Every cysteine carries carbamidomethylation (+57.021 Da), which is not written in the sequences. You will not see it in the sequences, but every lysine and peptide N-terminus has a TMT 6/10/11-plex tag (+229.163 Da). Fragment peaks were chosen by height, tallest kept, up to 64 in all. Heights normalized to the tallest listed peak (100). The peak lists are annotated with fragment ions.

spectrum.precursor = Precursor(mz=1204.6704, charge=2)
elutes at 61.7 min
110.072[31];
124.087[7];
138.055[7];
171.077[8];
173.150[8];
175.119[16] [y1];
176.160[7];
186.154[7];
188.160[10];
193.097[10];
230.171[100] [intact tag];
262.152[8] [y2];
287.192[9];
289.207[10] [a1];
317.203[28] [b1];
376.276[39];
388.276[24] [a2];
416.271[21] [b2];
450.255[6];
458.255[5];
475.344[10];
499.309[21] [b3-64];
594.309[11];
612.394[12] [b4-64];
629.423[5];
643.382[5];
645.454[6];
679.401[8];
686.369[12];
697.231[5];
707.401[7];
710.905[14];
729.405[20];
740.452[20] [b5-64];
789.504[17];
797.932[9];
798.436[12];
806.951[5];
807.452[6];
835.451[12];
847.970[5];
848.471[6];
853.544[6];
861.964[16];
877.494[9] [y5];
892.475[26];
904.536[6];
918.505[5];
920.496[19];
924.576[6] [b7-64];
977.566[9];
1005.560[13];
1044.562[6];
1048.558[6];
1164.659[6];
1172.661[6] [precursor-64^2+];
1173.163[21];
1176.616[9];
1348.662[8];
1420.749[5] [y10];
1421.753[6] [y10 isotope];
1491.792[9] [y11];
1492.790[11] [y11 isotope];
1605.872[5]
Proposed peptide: SVM[Oxidation]LQIAATELEKEESR
Match confidence: 90%
Formula: C97[13C]8H180N24[15N]2O35S; Monoisotopic mass: 2407.3034 Da; Precursor mass error: +9.5 ppm; Matched intensity: 39%; Bond coverage: 7 of 16; From protein: Troponin I, fast skeletal muscle (Tnni2, P13412); Residues: 20-36; Observed mass: 2407.326 Da

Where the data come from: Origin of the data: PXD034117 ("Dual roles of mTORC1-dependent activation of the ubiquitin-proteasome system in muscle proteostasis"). Species: Mus musculus. Enzymatic digestion was performed using trypsin. Mass spectrometer: Q Exactive HF.